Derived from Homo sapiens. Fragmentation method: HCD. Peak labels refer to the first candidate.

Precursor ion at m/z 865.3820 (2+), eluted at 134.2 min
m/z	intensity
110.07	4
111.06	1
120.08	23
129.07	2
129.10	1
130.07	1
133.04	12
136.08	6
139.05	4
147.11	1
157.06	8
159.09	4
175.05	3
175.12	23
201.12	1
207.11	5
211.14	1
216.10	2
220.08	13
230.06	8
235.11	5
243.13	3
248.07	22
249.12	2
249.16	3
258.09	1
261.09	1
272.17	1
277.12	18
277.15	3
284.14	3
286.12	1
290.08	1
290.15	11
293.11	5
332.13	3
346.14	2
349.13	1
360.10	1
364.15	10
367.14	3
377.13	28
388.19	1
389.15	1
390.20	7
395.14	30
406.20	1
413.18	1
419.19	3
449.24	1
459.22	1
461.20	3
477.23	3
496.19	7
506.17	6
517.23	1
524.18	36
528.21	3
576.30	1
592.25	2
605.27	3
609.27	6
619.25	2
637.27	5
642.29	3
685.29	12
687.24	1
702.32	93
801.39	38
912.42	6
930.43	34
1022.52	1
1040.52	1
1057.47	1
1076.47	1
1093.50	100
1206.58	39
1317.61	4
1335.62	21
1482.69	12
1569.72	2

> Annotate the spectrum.
m/z 175.12: y1 +R
m/z 290.15: y2 +N[+0.9840]
m/z 419.19: y3 +E
m/z 605.27: y4 +W
m/z 702.32: y5 +P
m/z 801.39: y6 +V
m/z 930.43: y7 +E
m/z 1093.50: y8 +Y
m/z 1206.58: y9 +I
m/z 1335.62: y10 +E
m/z 1482.69: y11 +F
m/z 1569.72: y12 +S
m/z 248.07: b2 +C[+57.0215]S
m/z 395.14: b3 +F
m/z 524.18: b4 +E
m/z 637.27: b5 +I
m/z 685.29: y5-NH3
m/z 912.42: y7-H2O
m/z 1076.47: y8-NH3
m/z 1317.61: y10-H2O
m/z 230.06: b2-H2O
m/z 377.13: b3-H2O
m/z 506.17: b4-H2O
m/z 619.25: b5-H2O
m/z 133.04: a1
m/z 220.08: a2
m/z 367.14: a3
m/z 496.19: a4
m/z 609.27: a5
m/z 207.11: internal SF-CO
m/z 235.11: internal SF
m/z 243.13: internal EI
m/z 249.12: internal FE-CO
m/z 249.16: internal IY-CO
m/z 277.12: internal FE
m/z 277.15: internal IY
m/z 284.14: internal PW
m/z 293.11: internal YE
m/z 346.14: internal SFE-H2O
m/z 364.15: internal SFE
m/z 388.19: internal EIY-H2O
m/z 390.20: internal FEI
m/z 406.20: internal EIY
m/z 413.18: internal PWE
m/z 477.23: internal SFEI
m/z 528.21: internal PWEN[+0.9840]
m/z 120.08: imm. F
m/z 136.08: imm. Y
m/z 159.09: imm. W

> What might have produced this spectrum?
C[+57.0215]SFEIYEVPWEN[+0.9840]R
Est. probability: 99%

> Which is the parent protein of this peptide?
Cystatin-SN (CST1, P01037), residues 118 to 130.

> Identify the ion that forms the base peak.
The peak at m/z 1093.50 is the ion y8, which here means the last 8 residues (YEVPWENR), charge 1+.

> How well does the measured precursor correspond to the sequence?
Theory gives m/z 865.3800; the error is then +2.4 ppm.

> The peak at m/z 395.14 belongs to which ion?
Assignment for m/z 395.14: b3, i.e. the first 3 residues (CSF), charge 1+.